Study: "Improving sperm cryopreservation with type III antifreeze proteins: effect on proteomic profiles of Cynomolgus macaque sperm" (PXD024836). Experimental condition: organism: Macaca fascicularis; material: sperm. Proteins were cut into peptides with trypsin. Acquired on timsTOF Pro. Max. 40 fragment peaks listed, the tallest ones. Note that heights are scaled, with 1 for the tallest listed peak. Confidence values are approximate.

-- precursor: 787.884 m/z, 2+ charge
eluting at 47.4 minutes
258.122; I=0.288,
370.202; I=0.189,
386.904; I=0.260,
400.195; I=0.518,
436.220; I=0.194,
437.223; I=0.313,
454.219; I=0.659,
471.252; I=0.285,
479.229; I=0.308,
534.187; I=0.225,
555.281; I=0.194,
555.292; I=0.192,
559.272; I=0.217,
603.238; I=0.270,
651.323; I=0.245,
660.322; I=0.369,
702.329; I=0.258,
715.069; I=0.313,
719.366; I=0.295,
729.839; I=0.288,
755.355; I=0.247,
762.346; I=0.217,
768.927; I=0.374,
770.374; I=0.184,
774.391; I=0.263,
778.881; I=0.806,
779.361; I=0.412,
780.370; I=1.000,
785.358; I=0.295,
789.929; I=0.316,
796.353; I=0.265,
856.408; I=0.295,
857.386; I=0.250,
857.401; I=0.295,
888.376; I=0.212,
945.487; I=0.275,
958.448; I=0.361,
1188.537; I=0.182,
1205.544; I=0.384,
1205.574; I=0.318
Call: QQLTFTAALEHC[Carbamidomethyl]R
Certainty: low
Neutral mass: 1573.753 Da
Interpreted peaks:
m/z 785.358: y6
m/z 856.408: y7
m/z 479.229: y8 2+
m/z 1205.574: y10
m/z 370.202: b3
m/z 471.252: b4
m/z 719.366: b6
m/z 1188.537: y10-NH3
m/z 651.323: y11-NH3 2+
m/z 454.219: b4-NH3
m/z 702.329: b6-NH3
m/z 778.881: precursor-H2O 2+
m/z 779.361: precursor-NH3 2+